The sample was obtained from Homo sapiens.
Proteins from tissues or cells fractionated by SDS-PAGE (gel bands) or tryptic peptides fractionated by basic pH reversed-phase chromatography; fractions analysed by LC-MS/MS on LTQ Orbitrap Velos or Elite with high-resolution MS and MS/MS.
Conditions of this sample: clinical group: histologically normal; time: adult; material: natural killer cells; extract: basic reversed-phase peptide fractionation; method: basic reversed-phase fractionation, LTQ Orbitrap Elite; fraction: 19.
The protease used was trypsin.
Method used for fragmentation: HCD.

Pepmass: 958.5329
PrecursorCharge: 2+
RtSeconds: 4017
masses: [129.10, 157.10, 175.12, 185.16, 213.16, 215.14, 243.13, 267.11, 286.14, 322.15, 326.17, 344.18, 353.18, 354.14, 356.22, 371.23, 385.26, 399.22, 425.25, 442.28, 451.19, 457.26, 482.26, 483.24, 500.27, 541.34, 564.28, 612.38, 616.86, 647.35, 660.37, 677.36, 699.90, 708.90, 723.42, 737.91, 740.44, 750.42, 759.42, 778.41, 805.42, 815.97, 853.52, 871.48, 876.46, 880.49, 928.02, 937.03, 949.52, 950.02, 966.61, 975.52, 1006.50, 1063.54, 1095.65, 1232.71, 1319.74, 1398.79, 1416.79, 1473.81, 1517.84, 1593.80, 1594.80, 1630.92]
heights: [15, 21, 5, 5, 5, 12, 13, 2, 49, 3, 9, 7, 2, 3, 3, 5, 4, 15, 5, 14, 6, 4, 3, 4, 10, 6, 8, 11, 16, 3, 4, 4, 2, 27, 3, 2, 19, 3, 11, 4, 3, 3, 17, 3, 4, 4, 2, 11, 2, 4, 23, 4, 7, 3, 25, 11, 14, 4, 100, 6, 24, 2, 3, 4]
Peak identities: y1 175.12, y3 385.26, y4 442.28, y5 541.34, y6 612.38, y7 740.44, y8 853.52, y9 966.61, y10 1095.65, y11 1232.71, y11^2 616.86, y12 1319.74, y12^2 660.37, y13 1416.79, y13^2 708.90, y14 1517.84, y14^2 759.42, y15 1630.92, y15^2 815.97, y16^2 880.49, b1 157.10, b2 286.14, b3 399.22, b4 500.27, b9 1063.54, b16^2 871.48, y4-NH3 425.25, y7-NH3 723.42, y13-H2O 1398.79, y13-H2O^2 699.90, y14-H2O^2 750.42, b4-H2O 482.26, a1 129.10, a3 371.23, parent-H2O^2 949.52, parent-NH3^2 950.02, internal IT 215.14, internal EI 243.13, internal HE 267.11, internal PSH 322.15, internal EIT-H2O 326.17, internal EIT 344.18, internal SHE 354.14, internal ELI 356.22, internal PSHE 451.19, internal PSHEL 564.28, internal PSHELI 677.36
Matches:
- [Carbamyl]-IEITPSHELIQAVGPLR	0.99
Modifications: carbamylation on the N-terminus
Chemical formula: C85H142N24O26
Calculated monoisotopic mass: 1915.0527 Da
Precursor mass error: -0.8 ppm
Bond coverage: 15 of 16
Protein: Nuclear factor of activated T-cells, cytoplasmic 2 (NFATC2, Q13469)
Position in protein: 113-129
Protein's organism: Homo sapiens